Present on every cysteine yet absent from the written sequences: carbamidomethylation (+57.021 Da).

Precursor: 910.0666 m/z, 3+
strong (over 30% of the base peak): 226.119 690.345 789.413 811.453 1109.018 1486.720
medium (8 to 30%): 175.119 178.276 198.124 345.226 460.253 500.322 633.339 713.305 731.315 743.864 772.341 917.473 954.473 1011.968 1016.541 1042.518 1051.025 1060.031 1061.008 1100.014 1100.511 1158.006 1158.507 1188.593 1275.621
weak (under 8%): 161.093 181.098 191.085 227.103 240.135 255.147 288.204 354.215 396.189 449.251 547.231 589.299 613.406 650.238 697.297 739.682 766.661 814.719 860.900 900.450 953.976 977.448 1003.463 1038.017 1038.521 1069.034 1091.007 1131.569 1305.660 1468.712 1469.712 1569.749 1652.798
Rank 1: STPQPPS[+79.9663]GKTT[+79.9663]PNSGDVQVTEDAVR
Conf.: 85%
Lower-ranked matches: STPQPPS[+79.9663]GKT[+79.9663]TPNSGDVQVTEDAVR 5%
Localization is not certain.
PTMs: phosphorylation on S7 and phosphorylation on T11
Mass error: -0.4 ppm
Intensity explained: 57%
Peak annotations under the best match: 161.09: a_2, 175.12: y_1, 198.12: PQ-CO internal, 226.12: PQ internal, 345.23: y_3, 396.19: b_4-H2O, 460.25: y_4, 547.23: PPS[+79.9663]GK internal, 589.30: y_5, 690.35: y_6, 743.86: y_14²⁺, 789.41: y_7, 900.45: y_8-NH3, 917.47: y_8, 977.45: y_18²⁺, 1011.97: y_19-H3PO4²⁺, 1016.54: y_9, 1109.02: y_21-H3PO4²⁺, 1131.57: y_10, 1158.01: y_21²⁺, 1158.51: y_21²⁺ iso1, 1188.59: y_11, 1275.62: y_12, 1468.71: y_14-H2O, 1469.71: y_14-H2O iso1, 1486.72: y_14, 1569.75: y_15-H3PO4

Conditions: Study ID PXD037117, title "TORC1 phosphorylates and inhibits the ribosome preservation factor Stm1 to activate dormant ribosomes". Species listed for the study: Saccharomyces cerevisiae and Homo sapiens. Sample conditions: extract: phosphopeptides (Fe(III)-IMAC enrichment). The peptides were measured on Orbitrap Fusion Lumos.